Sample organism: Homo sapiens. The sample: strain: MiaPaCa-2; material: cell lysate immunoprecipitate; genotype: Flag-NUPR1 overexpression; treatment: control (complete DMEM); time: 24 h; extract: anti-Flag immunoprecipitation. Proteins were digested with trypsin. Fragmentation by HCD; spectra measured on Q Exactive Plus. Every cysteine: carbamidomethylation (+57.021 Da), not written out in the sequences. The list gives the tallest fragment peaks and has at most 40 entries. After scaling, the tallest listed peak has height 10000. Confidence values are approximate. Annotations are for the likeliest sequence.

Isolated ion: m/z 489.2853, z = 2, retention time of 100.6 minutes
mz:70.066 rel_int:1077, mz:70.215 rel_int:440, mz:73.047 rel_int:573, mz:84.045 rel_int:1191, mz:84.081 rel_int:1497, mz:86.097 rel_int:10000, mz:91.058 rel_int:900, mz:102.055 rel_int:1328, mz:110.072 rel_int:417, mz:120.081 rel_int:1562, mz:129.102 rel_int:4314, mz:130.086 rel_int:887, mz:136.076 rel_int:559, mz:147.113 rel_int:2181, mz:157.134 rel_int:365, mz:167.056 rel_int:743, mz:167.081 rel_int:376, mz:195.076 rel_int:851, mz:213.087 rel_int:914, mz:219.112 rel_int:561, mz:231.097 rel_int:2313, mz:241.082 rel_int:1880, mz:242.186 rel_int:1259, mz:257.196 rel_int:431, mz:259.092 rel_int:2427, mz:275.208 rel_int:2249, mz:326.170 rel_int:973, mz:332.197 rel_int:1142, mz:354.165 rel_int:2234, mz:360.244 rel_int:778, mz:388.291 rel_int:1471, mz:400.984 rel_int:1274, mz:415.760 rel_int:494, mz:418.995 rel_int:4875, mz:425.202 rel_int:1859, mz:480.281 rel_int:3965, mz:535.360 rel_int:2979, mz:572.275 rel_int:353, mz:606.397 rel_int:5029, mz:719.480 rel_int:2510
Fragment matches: 147.113: y1 +K | 606.397: y5 | 719.480: y6 +I | 360.244: y6 2+ | 259.092: b2 +EE | 129.102: y1-H2O | 130.086: y1-NH3 | 415.760: y7-H2O 2+ | 241.082: b2-H2O | 354.165: b3-H2O | 102.055: a1 | 231.097: a2 | 480.281: precursor-H2O 2+ | 219.112: int. AF | 242.186: int. LK | 84.045: imm(E-H2O) | 84.081: imm(K-NH3) | 86.097: imm(L/I) | 120.081: imm(F)
Peptide: EEILKAFK
Estimated probability: 90%
Other candidates: none found
Chemical formula: C46H76N10O13
Error: -3.4 ppm
Bonds covered: 3 of 7
Residues the ladder does not order: L4-F7